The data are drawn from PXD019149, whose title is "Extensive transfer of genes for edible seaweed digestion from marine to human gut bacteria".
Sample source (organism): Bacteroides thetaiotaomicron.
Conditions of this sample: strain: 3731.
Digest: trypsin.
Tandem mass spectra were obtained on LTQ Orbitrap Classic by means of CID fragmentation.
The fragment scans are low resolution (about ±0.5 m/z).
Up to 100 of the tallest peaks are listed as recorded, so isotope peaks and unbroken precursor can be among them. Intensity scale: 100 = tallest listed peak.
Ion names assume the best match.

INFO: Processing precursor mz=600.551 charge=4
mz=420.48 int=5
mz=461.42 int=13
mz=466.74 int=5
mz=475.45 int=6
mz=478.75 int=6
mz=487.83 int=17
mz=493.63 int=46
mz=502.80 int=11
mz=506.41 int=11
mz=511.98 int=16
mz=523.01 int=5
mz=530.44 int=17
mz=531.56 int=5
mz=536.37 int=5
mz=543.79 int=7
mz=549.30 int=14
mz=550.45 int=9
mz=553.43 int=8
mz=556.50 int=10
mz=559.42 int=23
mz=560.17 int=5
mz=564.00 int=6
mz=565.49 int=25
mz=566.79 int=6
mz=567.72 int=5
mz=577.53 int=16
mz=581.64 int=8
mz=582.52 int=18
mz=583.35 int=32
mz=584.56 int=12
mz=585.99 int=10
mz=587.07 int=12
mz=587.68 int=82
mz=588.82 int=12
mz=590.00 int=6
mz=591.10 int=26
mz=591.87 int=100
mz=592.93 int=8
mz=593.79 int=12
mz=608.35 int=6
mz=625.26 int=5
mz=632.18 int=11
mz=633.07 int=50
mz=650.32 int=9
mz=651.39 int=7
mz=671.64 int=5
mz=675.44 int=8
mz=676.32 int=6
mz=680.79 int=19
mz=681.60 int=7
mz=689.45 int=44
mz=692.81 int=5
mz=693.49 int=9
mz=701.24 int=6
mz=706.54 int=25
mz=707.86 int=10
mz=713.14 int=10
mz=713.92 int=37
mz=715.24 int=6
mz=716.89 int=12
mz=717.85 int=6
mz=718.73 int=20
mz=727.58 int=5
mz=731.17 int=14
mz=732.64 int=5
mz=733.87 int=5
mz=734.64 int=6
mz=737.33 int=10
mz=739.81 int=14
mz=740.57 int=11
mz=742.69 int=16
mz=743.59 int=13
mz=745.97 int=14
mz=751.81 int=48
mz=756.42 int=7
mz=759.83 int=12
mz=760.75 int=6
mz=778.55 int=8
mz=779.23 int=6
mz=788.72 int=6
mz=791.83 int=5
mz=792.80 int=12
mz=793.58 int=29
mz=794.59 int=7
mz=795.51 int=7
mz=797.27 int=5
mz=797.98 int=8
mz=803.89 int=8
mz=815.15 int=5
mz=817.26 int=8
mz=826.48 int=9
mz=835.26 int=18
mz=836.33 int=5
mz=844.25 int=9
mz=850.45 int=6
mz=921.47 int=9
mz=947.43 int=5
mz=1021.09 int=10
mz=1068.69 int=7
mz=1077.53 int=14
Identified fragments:
y4 506.41
y5 +A 577.53
y6 +E 706.54
y7 +S 793.58
y8 +Q 921.47
b7 850.45
b11^2 633.07
b12^2 +L 689.45
b18^2 1021.09
b19^2 +L 1077.53
y5-H2O or y10-H2O^2 559.42
y7+i 794.59
Candidate: NQNEHLNVEDALTQSEAFLVK
Match confidence: confident
Other contenders: none
Matched intensity: 18%
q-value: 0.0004
Stretches of unproven order: N1-N7, V8-A11, V20-K21